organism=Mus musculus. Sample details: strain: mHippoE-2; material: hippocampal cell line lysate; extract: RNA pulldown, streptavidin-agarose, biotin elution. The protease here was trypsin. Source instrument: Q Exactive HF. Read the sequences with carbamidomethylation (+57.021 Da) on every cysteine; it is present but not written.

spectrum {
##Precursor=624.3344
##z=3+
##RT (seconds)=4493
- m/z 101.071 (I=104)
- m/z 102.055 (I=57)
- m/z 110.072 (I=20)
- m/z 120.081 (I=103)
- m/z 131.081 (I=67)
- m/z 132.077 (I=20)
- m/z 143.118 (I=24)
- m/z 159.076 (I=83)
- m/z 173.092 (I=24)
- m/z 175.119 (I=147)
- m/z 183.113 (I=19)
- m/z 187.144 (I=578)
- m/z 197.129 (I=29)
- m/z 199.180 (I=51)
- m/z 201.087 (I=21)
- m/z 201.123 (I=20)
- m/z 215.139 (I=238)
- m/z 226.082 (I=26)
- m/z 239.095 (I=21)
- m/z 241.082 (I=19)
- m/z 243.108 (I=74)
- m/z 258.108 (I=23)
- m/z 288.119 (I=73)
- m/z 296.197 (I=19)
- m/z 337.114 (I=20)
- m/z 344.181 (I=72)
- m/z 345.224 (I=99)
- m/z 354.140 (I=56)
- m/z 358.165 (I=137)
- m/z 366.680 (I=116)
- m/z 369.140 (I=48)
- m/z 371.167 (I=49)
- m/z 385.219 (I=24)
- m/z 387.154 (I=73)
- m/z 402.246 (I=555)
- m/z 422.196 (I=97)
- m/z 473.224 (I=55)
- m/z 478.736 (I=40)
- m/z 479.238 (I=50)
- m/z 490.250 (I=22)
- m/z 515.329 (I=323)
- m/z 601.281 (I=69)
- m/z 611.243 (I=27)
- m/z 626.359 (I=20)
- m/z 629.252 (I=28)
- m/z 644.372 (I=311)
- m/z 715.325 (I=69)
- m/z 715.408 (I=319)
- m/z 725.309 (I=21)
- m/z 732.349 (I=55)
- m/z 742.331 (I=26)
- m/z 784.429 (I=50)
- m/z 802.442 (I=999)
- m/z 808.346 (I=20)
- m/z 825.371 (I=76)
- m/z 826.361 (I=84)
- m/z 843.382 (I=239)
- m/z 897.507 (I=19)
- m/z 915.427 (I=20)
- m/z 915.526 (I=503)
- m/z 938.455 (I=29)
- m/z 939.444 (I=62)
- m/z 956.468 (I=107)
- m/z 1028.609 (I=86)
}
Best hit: TLEEQNQLLSAELGGLR
Estimated confidence: confident
Mass error: +0.9 ppm
Matched intensity: 83%
Protein match: Nestin (Nes, Q6P5H2)
Residues: 28-44
Protein's organism: Mus musculus
Fragment ions:
| m/z | ion |
|---|---|
| 101.07 | immonium Q |
| 102.06 | immonium E |
| 131.08 | internal-SA-CO |
| 159.08 | internal-SA |
| 173.09 | internal-AE-CO |
| 175.12 | y1 |
| 183.11 | internal-LS-H2O |
| 187.14 | a2 |
| 197.13 | b2-H2O |
| 201.09 | internal-AE |
| 201.12 | internal-LS |
| 215.14 | b2 |
| 243.11 | internal-QN |
| 258.11 | internal-EQ |
| 288.12 | internal-SAE |
| 344.18 | b3 |
| 345.22 | y3 |
| 371.17 | internal-QNQ |
| 385.22 | y4-NH3 |
| 402.25 | y4 |
| 473.22 | b4 |
| 515.33 | y5 |
| 601.28 | b5 |
| 626.36 | y6-H2O |
| 644.37 | y6 |
| 715.33 | b6 |
| 715.41 | y7 |
| 784.43 | y8-H2O |
| 802.44 | y8 |
| 825.37 | b7-H2O |
| 826.36 | b7-NH3 |
| 843.38 | b7 |
| 897.51 | y9-H2O |
| 915.53 | y9 |
| 938.46 | b8-H2O |
| 939.44 | b8-NH3 |
| 956.47 | b8 |
| 1028.61 | y10 |